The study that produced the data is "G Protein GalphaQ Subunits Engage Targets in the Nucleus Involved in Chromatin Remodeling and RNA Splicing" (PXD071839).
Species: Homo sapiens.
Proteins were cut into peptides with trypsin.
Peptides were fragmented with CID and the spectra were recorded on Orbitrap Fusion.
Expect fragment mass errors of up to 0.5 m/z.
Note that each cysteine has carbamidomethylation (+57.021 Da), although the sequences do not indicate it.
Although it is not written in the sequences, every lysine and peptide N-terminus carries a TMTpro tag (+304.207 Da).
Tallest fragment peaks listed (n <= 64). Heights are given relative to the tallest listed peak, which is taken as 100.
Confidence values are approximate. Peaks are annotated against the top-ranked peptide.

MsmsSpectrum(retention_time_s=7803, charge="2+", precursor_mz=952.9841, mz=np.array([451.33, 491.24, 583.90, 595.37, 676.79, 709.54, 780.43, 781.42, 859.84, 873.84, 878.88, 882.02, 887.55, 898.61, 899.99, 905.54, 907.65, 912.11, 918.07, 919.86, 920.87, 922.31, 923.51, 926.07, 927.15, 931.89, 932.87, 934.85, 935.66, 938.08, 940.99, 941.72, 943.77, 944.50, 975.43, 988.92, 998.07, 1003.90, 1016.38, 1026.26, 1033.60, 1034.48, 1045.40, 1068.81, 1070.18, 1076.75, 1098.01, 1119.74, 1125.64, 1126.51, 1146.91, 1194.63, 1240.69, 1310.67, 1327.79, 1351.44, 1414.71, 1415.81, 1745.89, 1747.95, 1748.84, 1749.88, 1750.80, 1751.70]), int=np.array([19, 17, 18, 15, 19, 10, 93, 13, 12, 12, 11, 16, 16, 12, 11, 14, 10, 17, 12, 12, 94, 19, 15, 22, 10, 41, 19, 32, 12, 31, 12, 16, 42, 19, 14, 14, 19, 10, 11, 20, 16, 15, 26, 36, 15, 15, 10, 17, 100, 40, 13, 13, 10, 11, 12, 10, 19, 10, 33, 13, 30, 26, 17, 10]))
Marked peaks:
y1	451.33
y3	595.37
y5	905.54
y6	1068.81
y7	1125.64
y8	1240.69
y9	1327.79
y10	1414.71
b1	491.24
b4	780.43
b8	1310.67
y5-H2O	887.55
p-H2O^2	943.77
b4 M+1	781.42
y7 M+1	1126.51
y10 M+1	1415.81
Rank 1: WSSN[Deamidated]GYFYSGK (confident, 99%)
Elemental formula: C77[13C]14H127N15[15N]4O25
Share of listed intensity explained: 35%
Source protein: TP53-binding protein 1 (TP53BP1, Q12888)
Position in protein: 1495-1505
Observed mass: 1903.954 Da
Residues whose order the peaks leave open: F7-Y8, S9-G10